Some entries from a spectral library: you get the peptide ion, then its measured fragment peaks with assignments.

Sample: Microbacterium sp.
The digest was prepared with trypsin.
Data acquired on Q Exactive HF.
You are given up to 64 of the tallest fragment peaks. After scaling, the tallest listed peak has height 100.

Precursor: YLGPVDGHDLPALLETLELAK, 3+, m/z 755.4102
159.092	8	?
169.097	10	int. PA
171.113	3	int. LG
175.118	3	?
199.181	6	?
200.139	3	y2-H2O
212.102	8	?
213.085	3	?
215.138	8	int. TL
218.150	23	y2
233.165	3	?
240.097	17	?
243.133	10	int. LE
244.166	3	?
249.130	3	?
249.159	100	a2
261.158	2	?
274.187	3	?
277.154	21	b2
282.181	8	int. LPA
302.526	4	?
317.219	4	?
326.168	4	int. DLP
331.233	11	y3
344.182	3	int. LET
355.123	4	?
395.119	3	?
412.145	15	?
425.143	3	int. DGHD
460.275	9	y4
464.284	3	?
473.221	3	int. ETLE
524.311	2	?
563.258	2	?
573.359	4	y5
586.305	2	?
674.411	13	y6
678.285	11	?
680.365	2	?
681.366	2	?
734.337	3	?
763.370	2	?
785.432	2	y7-H2O
791.370	21	?
803.453	22	y7
867.481	3	?
916.537	16	y8
954.428	3	b9
959.457	9	?
969.435	3	?
1029.608	6	y9
1039.535	3	?
1040.468	2	?
1067.511	11	b10
1072.537	12	?
1100.657	3	y10
1185.622	3	?
1197.713	28	y11
1235.597	9	b12
1310.785	4	y12
1314.670	3	?
1348.691	7	b13
1425.816	7	y13
1426.841	2	?
How sure: 0.99

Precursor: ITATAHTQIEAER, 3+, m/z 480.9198
110.072	100	imm. H
142.123	56	?
145.097	40	int. TA-CO
152.107	10	?
173.092	17	int. TA
175.119	41	y1
183.283	10	?
187.144	87	a2
197.129	16	b2-H2O
209.103	18	int. AH
215.139	19	b2
375.198	12	y3
504.241	10	y4
617.321	14	y5
745.387	20	y6
828.426	10	y7-H2O
846.428	64	y7
983.480	31	y8
How sure: 0.99

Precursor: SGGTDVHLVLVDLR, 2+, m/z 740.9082
110.071	22	imm. H
120.081	3	?
129.103	3	?
130.066	4	?
158.091	3	y1-NH3
159.091	5	?
175.119	25	y1
185.165	10	?
199.180	4	?
202.082	3	b3
213.609	4	?
237.135	4	int. VH
251.150	9	int. HL
271.177	3	y2-NH3
280.166	3	?
285.121	3	b4-H2O
288.202	100	y2
350.218	3	int. VHL
393.247	3	?
400.149	5	b5-H2O
403.230	5	y3
418.155	5	b5
421.246	4	?
498.305	3	?
533.304	4	?
615.383	11	y5
654.282	10	b7
714.450	19	y6
767.370	13	b8
827.537	22	y7
842.420	5	?
866.438	15	b9
964.596	34	y8
979.521	4	b10
1042.493	11	?
1155.568	4	?
1193.620	10	b12
How sure: 0.99